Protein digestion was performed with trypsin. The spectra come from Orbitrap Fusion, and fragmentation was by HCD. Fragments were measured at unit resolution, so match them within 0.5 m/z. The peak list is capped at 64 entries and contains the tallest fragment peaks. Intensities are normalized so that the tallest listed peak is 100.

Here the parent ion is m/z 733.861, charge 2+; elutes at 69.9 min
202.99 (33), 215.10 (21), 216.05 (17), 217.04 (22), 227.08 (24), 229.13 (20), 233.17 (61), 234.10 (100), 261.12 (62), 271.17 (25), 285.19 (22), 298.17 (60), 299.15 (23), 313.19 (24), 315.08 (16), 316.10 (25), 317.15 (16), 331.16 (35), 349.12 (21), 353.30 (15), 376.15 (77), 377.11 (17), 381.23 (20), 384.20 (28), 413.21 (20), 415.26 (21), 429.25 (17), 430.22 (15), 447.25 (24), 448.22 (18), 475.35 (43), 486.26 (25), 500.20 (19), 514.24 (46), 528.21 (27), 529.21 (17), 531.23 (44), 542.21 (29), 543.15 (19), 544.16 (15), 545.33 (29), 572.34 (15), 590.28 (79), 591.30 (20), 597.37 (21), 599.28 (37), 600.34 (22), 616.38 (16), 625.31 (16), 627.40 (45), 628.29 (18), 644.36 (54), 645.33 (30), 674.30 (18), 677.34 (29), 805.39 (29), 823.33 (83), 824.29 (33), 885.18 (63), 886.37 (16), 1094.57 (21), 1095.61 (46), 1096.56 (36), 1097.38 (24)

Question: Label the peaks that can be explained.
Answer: 234.10: y2; 823.33: y7; 261.12: b2; 233.17: a2; 644.36: b6; 514.24: b5-NH3; 531.23: b5; 331.16: y3-H2O; 824.29: y7 13C; 217.04: y2-NH3; 349.12: y3; 448.22: y4; 616.38: a6

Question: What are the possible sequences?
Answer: LFVGNLPYDVDSQ (99%)

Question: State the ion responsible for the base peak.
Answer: The m/z 234.10 peak is y2, meaning the last 2 residues (SQ), charge 1+.

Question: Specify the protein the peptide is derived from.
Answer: RNA-binding protein CP31B, chloroplastic (CP31B, Q9FGS0), residues 115 to 127 (other genes whose proteins hold it: 2).